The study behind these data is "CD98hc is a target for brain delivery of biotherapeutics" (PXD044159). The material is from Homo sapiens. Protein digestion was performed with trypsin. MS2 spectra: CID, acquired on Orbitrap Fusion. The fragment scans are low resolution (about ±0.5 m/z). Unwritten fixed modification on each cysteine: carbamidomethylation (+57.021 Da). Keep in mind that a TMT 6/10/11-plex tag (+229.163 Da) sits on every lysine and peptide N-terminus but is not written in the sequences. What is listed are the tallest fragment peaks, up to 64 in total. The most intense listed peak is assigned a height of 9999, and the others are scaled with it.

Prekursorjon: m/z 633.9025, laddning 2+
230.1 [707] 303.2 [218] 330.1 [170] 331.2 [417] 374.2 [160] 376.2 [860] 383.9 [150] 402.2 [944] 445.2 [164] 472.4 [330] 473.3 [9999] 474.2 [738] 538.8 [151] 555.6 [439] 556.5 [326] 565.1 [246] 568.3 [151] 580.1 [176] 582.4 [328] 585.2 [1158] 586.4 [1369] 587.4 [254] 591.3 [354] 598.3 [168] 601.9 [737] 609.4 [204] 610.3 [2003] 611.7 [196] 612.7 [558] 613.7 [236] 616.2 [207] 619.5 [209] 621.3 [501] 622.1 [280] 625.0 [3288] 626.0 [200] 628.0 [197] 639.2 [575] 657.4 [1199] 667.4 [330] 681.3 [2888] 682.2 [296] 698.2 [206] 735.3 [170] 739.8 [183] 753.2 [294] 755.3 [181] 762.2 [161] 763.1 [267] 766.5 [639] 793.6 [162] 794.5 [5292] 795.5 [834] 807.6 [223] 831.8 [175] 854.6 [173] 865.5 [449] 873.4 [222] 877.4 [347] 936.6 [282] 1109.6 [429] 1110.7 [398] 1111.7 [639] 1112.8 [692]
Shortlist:
1. TAAHAIPK, 0.99
Mods: only the fixed ones
Elemental formula: C52[13C]8H101N13[15N]2O14
Bonds covered: 6 of 7
Taxon: Homo sapiens
Observed mass: 1265.790 Da
Explained peaks: 303.2: a1; 331.2: b1; 376.2: y1; 402.2: b2; 473.3: y2 or b3; 582.4: a4; 586.4: y3; 587.4: y3 iso1; 610.3: b4; 625.0: prec-H2O++; 657.4: y4; 681.3: b5; 682.2: b5 iso1; 766.5: a6; 794.5: y5; 795.5: y5 iso1; 865.5: y6; 936.6: y7